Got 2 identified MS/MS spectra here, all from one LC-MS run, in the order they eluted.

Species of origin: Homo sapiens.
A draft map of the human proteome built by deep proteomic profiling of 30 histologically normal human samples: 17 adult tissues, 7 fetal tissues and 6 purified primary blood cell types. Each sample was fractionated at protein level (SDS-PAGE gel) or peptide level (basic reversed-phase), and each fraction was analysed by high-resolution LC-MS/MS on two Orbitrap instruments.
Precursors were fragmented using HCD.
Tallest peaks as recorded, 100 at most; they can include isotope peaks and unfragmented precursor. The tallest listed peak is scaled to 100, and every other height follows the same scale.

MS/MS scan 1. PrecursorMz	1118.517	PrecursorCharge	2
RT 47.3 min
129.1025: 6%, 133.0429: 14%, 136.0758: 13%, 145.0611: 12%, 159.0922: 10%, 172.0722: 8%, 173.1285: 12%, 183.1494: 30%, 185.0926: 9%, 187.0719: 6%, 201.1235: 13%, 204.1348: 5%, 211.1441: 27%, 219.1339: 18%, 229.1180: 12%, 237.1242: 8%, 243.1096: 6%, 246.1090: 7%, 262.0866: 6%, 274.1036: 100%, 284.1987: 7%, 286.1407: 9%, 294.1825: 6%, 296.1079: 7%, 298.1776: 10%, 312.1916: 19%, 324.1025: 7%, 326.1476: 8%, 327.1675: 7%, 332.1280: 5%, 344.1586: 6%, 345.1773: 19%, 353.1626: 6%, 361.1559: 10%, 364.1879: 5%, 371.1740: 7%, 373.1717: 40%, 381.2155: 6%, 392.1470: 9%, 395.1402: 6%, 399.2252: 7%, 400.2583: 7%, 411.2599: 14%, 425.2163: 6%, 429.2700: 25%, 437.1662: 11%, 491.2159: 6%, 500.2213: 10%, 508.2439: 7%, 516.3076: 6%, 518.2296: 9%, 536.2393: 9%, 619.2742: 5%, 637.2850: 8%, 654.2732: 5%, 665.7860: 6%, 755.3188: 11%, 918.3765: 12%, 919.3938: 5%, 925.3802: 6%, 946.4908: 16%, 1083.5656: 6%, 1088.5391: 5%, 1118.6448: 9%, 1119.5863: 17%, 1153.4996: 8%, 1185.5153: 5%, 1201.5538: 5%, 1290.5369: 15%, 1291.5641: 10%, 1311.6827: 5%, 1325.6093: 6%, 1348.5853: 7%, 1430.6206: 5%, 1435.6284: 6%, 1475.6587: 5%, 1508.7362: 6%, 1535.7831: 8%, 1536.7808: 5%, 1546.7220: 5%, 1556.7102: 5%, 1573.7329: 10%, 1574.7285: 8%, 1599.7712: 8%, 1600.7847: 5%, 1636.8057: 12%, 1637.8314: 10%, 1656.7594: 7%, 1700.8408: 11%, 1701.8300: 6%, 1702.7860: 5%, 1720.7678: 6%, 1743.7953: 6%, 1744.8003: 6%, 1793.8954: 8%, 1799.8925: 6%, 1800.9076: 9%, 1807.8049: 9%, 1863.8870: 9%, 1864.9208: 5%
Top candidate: SGEVYTC[Carbamidomethyl]QVEHPSVM[Oxidation]SPLTV (confident)
Elemental formula: C95H150N24O34S2
Peak labels:
- 219.1339: y2+
- 429.2700: y4+
- 516.3076: y5+
- 946.4908: y9+
- 1083.5656: y10+
- 1311.6827: y12+
- 1599.7712: y14+
- 1700.8408: y15+
- 1863.8870: y16+
- 145.0611: b2+
- 274.1036: b3+
- 373.1717: b4+
- 536.2393: b5+
- 637.2850: b6+
- 925.3802: b8+
- 1153.4996: b10+
- 1290.5369: b11+
- 1573.7329: b14+
- 1720.7678: b15+
- 1807.8049: b16+
- 201.1235: y2-H2O+
- 411.2599: y4-H2O+
- 1636.8057: y15-CH4SO+
- 518.2296: b5-H2O+
- 619.2742: b6-H2O+
- 246.1090: a3+
- 345.1773: a4+
- 508.2439: a5+
- 286.1407: int(GEV)
- 294.1825: int(PLT-H2O)
- 298.1776: int(SPL)
- 312.1916: int(PLT)
- 332.1280: int(M[Oxidation]SP)
- 364.1879: int(VYT)
- 399.2252: int(SPLT)
- 133.0429: imm. C(cam)
- 136.0758: imm. Y
- 1574.7285: b14+ isotope
- 1600.7847: y14+ isotope
- 1701.8300: y15+ isotope

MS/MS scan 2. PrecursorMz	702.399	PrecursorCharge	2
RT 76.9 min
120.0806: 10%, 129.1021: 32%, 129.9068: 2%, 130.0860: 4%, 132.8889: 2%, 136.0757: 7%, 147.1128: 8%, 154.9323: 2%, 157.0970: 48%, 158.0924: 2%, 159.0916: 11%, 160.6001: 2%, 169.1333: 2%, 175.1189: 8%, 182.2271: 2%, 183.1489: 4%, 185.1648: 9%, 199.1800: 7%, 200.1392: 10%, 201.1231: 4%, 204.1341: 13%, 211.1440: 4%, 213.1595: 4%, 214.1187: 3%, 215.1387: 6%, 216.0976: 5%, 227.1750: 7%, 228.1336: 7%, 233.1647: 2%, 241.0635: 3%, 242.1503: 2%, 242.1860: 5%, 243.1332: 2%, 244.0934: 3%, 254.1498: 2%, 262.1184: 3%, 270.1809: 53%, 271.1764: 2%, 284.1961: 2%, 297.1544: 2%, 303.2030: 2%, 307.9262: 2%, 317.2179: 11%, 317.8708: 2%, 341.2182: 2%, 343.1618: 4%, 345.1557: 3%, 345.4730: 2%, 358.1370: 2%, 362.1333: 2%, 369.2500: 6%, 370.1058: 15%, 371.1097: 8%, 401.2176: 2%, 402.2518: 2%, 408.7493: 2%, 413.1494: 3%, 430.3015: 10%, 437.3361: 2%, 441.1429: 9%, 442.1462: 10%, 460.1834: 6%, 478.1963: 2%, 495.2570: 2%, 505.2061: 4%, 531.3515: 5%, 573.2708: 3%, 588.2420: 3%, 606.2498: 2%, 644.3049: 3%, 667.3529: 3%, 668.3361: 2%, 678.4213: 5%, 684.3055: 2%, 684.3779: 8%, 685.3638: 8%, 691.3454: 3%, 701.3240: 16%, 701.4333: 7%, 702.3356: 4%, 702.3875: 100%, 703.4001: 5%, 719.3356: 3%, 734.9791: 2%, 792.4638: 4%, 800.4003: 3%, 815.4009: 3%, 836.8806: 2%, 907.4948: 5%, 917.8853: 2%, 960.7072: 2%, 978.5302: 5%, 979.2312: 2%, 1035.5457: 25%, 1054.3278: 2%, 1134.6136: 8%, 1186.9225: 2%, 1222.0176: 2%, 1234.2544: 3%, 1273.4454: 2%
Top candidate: [Carbamyl]-LLVGADNFTLLGK (confident)
Elemental formula: C64H106N16O19
Source protein: Large ribosomal subunit protein bL21m (MRPL21, Q7Z2W9)
Protein's organism: Homo sapiens
Peak labels:
- 147.1128: y1+
- 204.1341: y2+
- 317.2179: y3+
- 430.3015: y4+
- 531.3515: y5+
- 678.4213: y6+
- 792.4638: y7+
- 907.4948: y8+
- 978.5302: y9+
- 1035.5457: y10+
- 1134.6136: y11+
- 157.0970: b1+
- 270.1809: b2+
- 369.2500: b3+
- 130.0860: y1-NH3+
- 129.1021: a1+
- 242.1860: a2+
- 185.1648: int(LV-CO)
- 199.1800: int(LL-CO)
- 213.1595: int(LV)
- 215.1387: int(TL)
- 227.1750: int(LL)
- 228.1336: int(VGA)
- 244.0934: int(GAD)
- 262.1184: int(NF)
- 284.1961: int(LLG)
- 341.2182: int(LVGA)
- 343.1618: int(VGAD)
- 358.1370: int(GADN)
- 478.1963: int(DNFT)
- 120.0806: imm. F